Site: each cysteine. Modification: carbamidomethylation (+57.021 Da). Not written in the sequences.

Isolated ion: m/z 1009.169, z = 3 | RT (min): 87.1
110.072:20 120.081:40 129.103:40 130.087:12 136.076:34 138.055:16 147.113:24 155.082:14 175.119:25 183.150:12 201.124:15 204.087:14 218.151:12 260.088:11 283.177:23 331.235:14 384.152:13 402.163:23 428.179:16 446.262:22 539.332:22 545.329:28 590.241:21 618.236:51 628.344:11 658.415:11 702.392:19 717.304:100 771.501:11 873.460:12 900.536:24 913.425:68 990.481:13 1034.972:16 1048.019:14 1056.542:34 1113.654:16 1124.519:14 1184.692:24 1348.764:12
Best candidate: MADHYVPVPGGPNNNNYANVELIVDIAK via the M+1 peak [good, 90%]
Formula: C134H206N36O42S; Bond coverage: 14 of 27; Protein's organism: Homo sapiens; Precursor neutral mass: 3024.485 Da (M+1 peak); Order not fixed by the main ion series: M1-Y5, P7-V8, P9-G11, P12-Y17, N19-V20
Fragment assignments:
* 110.072 = immonium H
* 129.103 = y1-H2O
* 130.087 = y1-NH3
* 136.076 = immonium Y
* 147.113 = y1
* 155.082 = int PG
* 201.124 = y2-NH3
* 218.151 = y2
* 331.235 = y3
* 446.262 = y4
* 545.329 = y5
* 590.241 = a5
* 618.236 = b5
* 658.415 = y6
* 717.304 = b6
* 771.501 = y7
* 900.536 = y8
* 913.425 = b8
* 1048.019 = y20-NH3^2
* 1056.542 = y20^2
* 1113.654 = y10
* 1124.519 = b11
* 1184.692 = y11

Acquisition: Species of origin: Homo sapiens. Recorded for this sample: material: kidney tissue; method: LC-MS/MS, Q Exactive HF. The digest was prepared with trypsin. Precursors were fragmented using HCD.